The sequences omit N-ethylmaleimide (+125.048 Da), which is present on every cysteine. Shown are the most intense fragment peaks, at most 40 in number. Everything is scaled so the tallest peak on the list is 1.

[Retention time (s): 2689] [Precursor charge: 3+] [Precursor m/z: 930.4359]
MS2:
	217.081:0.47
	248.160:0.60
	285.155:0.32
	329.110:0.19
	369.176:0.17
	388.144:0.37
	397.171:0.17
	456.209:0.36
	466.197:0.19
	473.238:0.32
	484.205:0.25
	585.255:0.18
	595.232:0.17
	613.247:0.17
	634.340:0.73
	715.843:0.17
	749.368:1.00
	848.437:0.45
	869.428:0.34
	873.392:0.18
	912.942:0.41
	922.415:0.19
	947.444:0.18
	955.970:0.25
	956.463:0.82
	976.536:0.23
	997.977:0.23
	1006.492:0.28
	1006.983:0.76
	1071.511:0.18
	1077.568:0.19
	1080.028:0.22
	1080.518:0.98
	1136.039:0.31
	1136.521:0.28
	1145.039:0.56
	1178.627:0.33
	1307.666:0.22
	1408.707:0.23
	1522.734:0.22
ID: SENGLEFTSSGSANTETTKVN(deam)GSLETK, very strong
Formula: C114H185N31O50 | Calculated mass: 2788.2887 Da | Protein match: Non-selective voltage-gated ion channel VDAC1 (Vdac1, Q9Z2L0) | Measured neutral mass: 2788.286 Da | Residues the ladder does not order: S1-E2, N3-G4, G11-N14, G22-E25, T26-K27
Ion assignments: b2 (217.081) | y2 (248.160) | int NGL (285.155) | b4 (388.144) | b5-NH3 (484.205) | b6-NH3 (613.247) | y6 (634.340) | y7 (749.368) | y8 (848.437) | y17 2+ (869.428) | y18 2+ (912.942) | y19-H2O 2+ (947.444) | y19 2+ (956.463) | y9 (976.536) | y20-H2O 2+ (997.977) | y20 2+ (1006.983) | y21-H2O 2+ (1071.511) | y10 (1077.568) | y21 2+ (1080.518) | y22-H2O 2+ (1136.039) | y22-NH3 2+ (1136.521) | y22 2+ (1145.039) | y11 (1178.627) | y12 (1307.666) | y13 (1408.707)

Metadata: The sample was obtained from Rattus norvegicus. Study of how hyperglycemia affects heart sensitivity to ischemia-reperfusion. Isolated rat hearts were perfused ex vivo with normoglycemic or hyperglycemic Krebs-Henseleit buffer and submitted to ischemia-reperfusion, and cardiac mitochondria were analysed by label-free shotgun proteomics. Digest: trypsin. Spectrometer: Q Exactive HF.